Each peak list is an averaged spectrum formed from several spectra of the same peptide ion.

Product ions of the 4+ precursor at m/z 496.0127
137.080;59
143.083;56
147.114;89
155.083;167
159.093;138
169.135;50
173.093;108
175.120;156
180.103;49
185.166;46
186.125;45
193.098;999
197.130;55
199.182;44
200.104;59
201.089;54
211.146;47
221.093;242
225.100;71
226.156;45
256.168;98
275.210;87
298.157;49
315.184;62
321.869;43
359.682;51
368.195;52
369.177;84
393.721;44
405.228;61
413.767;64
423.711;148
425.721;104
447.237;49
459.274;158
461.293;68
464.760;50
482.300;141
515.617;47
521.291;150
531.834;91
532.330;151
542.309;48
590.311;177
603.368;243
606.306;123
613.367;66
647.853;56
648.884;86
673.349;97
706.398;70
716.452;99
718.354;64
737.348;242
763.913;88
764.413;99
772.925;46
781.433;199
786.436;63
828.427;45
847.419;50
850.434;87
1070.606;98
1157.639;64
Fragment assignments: y1 147.114; y2 275.210; y3 461.293; y4 532.330; y5 603.368; y6 716.452; y9 1070.606; y10 1157.639; y11^2+ 647.853; y14^2+ 781.433; y14^3+ 521.291; b2 221.093; y14-NH3^2+ 772.925; a2 193.098; int(AA) 143.083; int(PG) 155.083; int(AGA) 200.104; int(HS) 225.100; int(IAA) 256.168; int(WK) 315.184; int(PGIH) 405.228; imm. W 159.093
Proposed peptides:
- GYAGAPGIHSPEQIAAWKK - confident, 99%
PTMs: none
Calculated mass: 1980.0217 Da
Organism: Escherichia coli

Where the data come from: Organism: Escherichia coli. The fragmentation method was HCD.